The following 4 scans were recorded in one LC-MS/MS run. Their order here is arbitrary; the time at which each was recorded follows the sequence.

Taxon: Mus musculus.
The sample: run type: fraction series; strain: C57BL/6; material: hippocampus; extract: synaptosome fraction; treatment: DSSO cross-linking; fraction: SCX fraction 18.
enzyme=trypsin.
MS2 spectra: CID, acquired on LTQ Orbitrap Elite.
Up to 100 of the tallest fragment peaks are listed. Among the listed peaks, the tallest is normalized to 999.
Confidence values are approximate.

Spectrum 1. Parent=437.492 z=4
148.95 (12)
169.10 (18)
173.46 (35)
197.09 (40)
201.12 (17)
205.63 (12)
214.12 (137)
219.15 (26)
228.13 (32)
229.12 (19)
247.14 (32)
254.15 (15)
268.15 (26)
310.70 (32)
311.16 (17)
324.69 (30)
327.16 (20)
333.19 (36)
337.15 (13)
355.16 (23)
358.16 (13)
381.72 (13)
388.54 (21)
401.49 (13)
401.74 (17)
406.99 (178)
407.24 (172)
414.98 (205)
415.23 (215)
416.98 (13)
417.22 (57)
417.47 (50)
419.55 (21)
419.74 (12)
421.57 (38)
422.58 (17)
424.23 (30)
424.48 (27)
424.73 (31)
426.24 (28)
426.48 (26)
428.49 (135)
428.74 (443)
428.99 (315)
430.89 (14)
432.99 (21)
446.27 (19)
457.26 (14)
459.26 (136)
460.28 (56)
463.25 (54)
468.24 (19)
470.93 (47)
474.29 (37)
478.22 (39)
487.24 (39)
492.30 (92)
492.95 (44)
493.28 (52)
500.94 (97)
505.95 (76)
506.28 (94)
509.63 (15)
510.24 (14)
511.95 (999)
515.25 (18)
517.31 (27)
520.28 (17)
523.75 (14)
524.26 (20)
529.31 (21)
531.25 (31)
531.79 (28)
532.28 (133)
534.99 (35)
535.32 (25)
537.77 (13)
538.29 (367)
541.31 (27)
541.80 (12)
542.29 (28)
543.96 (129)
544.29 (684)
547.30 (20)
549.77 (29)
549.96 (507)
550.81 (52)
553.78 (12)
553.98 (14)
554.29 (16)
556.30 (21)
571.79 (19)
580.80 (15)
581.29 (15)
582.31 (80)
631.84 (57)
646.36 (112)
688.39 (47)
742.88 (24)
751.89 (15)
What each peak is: y4 (474.29) | y9^2+ (531.79) | y10^2+ +T (582.31) | y10^3+ (388.54) | y11^2+ +V (631.84) | y11^3+ (421.57) | y12^2+ +L (688.39) | y12^3+ (459.26) | y14^3+ +GT (511.95) | y15^3+ +N (549.96) | b2 +VN (214.12) | b11^2+ (580.80) | b13^3+ +LE (468.24) | y4-17 (457.26) | b2-17 (197.09) | b4-17 (355.16) | b11-18^2+ (571.79) | b14-17^2+ (742.88) | precursor-18^4+ (432.99)
Candidate peptides:
#1 VNGTLVTHSNHLEVVK | 0.99
Elution time: 61.6 minutes

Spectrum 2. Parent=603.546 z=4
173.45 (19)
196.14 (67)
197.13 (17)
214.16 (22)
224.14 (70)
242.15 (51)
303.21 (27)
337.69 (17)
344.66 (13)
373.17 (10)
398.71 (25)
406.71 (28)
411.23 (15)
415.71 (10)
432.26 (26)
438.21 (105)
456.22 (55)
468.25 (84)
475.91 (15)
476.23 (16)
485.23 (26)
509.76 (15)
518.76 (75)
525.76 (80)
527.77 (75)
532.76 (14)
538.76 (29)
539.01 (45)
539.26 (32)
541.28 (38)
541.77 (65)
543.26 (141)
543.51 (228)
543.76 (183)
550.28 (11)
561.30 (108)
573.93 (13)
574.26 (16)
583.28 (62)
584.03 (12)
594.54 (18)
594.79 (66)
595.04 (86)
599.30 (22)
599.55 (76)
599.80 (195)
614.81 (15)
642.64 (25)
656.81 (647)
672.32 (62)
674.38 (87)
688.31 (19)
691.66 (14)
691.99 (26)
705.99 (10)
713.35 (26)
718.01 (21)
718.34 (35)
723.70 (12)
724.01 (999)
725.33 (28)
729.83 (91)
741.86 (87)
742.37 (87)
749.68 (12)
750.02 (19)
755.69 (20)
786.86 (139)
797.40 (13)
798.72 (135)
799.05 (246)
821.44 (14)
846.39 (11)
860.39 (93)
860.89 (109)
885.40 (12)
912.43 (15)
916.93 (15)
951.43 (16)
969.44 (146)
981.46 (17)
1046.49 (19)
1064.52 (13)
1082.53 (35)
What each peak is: y2 +RK (303.21) | y3 +E (432.26) | y4 +E (561.30) | y5 +I (674.38) | y5^2+ (337.69) | y6^2+ +F (411.23) | y7^2+ +N (468.25) | y8^2+ +D (525.76) | y9^2+ +D (583.28) | y10^2+ +F (656.81) | y10^3+ (438.21) | y11^2+ +I (713.35) | y11^3+ (475.91) | y12^2+ +G (741.86) | y15^2+ +GDD (885.40) | y16^3+ +R (642.64) | y17^3+ +F (691.66) | y18^3+ +P (724.01) | y18^4+ (543.26) | b2 +QL (242.15) | b10^2+ (550.28) | b19^3+ (755.69) | b2-18 (224.14) | b7-18^2+ (398.71) | b8-18^2+ (456.22) | b9-17 (969.44) | b9-17^2+ (485.23) | b10-17 (1082.53) | b10-18^2+ (541.28) | b10-17^2+ (541.77) | b11-18^2+ (614.81) | b12-18^2+ (672.32) | b13-18^2+ (729.83) | b14-18^2+ (786.86) | b15-18^2+ (860.39) | b15-17^2+ (860.89) | b16-18^2+ (916.93) | b17-18^2+ (981.46) | a2 (214.16) | y18^4+ isotope (543.51) | y18^4+ 2nd isotope (543.76) | y17^3+ isotope (691.99) | y12^2+ isotope (742.37)
Candidate peptides:
#1 QLPFRGDDGIFDDNFIEERK | 0.99
Elution time: 123.3 minutes

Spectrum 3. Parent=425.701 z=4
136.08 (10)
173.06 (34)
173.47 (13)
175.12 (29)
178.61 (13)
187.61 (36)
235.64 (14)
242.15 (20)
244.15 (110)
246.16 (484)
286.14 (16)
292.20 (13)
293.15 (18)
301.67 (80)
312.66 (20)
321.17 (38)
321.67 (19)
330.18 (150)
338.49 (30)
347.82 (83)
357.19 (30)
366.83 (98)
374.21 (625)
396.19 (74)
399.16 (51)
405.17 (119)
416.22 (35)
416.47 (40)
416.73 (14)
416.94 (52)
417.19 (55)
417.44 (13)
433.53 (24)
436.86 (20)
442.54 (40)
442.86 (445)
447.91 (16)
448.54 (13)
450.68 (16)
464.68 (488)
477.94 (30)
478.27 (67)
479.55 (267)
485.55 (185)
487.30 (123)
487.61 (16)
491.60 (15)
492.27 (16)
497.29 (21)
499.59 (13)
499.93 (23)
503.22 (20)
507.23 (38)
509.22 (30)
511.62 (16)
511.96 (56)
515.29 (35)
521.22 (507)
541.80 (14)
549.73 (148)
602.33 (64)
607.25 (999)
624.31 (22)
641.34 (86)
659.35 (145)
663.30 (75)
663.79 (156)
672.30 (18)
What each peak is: y1 +R (175.12) | y2 +A (246.16) | y3 +Q (374.21) | y3^2+ (187.61) | y4 +L (487.30) | y4^2+ (244.15) | y5 +D (602.33) | y5^2+ (301.67) | y6 +G (659.35) | y6^2+ (330.18) | b7^2+ (399.16) | b8^2+ +M (464.68) | b9^2+ +I (521.22) | b9^3+ (347.82) | b10^2+ +G (549.73) | b10^3+ (366.83) | b11^2+ +D (607.25) | b11^3+ (405.17) | b12^2+ +L (663.79) | b12^3+ (442.86) | b13^3+ +Q (485.55) | y3-17 (357.19) | y4-17^2+ (235.64) | y5-17^2+ (293.15) | y6-18 (641.34) | y6-18^2+ (321.17) | int(GD) (173.06) | int(LQ) (242.15) | int(IGD) (286.14)
Candidate peptides:
#1 DRGHDSEMIGDLQAR | 0.99
Elution time: 68.6 minutes

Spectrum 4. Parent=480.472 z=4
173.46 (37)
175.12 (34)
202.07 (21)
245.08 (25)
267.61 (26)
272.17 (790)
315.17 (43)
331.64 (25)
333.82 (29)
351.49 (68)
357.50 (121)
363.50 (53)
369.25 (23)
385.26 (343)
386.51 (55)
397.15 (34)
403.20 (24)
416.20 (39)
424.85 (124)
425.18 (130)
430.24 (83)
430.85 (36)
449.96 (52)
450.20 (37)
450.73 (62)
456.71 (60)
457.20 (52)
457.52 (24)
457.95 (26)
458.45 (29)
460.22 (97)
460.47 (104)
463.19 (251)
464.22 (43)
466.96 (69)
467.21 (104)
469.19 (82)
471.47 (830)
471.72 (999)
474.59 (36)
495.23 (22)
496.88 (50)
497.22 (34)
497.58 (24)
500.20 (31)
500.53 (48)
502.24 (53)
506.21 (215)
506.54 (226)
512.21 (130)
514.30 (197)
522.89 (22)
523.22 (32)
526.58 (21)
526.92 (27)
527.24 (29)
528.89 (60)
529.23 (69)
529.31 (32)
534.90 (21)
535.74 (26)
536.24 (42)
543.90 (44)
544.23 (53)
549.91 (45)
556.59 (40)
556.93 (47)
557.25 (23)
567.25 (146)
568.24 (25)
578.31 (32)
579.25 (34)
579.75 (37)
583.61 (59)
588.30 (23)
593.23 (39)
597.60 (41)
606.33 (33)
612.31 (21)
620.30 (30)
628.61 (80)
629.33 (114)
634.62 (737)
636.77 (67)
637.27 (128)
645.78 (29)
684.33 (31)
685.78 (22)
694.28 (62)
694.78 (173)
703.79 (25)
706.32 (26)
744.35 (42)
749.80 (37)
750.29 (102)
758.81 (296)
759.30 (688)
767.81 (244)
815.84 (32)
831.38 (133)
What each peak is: y1 +R (175.12) | y2 +P (272.17) | y3 +I (385.26) | y4 +E (514.30) | y5 +D (629.33) | y5^2+ (315.17) | y6 +D (744.35) | y7 +S (831.38) | y7^2+ (416.20) | y9^2+ +SA (495.23) | y11^2+ +IH (620.30) | y12^2+ +Q (684.33) | y13^3+ +H (502.24) | y17^3+ (597.60) | b11^3+ (363.50) | b13^2+ +SD (645.78) | b13^3+ (430.85) | b14^3+ +D (469.19) | b15^2+ +E (767.81) | b15^3+ (512.21) | b16^3+ +I (549.91) | b5-18 (397.15) | b6-18^2+ (267.61) | b7-18^2+ (331.64) | b9-18^2+ (456.71) | b9-17^2+ (457.20) | b11-18^2+ (535.74) | b11-17^2+ (536.24) | b12-18^2+ (579.25) | b12-17^2+ (579.75) | b13-18^2+ (636.77) | b13-17^2+ (637.27) | b14-18^2+ (694.28) | b14-17^2+ (694.78) | b15-18^2+ (758.81) | b15-17^2+ (759.30) | b16-17^2+ (815.84) | int(DE) (245.08)
Candidate peptides:
#1 QGGGDHQIHSASDDEIPR | 0.99
Elution time: 45.9 minutes